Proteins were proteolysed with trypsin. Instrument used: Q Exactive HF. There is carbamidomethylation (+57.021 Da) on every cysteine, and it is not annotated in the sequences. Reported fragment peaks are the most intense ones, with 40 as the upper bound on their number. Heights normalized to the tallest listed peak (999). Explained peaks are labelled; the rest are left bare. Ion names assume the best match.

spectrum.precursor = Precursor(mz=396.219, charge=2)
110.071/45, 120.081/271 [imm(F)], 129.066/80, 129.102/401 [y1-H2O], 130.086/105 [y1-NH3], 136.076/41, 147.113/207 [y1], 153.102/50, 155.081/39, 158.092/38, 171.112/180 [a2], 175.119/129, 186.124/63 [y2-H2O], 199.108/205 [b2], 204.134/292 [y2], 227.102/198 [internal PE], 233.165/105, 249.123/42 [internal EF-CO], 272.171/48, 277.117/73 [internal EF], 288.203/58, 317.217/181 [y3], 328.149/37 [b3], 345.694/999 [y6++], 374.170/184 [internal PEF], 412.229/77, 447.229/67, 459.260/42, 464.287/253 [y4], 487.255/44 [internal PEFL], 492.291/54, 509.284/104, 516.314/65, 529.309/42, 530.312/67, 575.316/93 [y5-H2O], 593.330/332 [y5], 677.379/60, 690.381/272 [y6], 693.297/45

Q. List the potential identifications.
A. TPEFLGK 0.99

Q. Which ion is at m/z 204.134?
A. The m/z 204.134 peak is y2, meaning the last 2 residues (GK), charge 1+.

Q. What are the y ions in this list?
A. y1, y2, y3, y4, y5 and y6.

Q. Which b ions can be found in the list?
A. b2 and b3.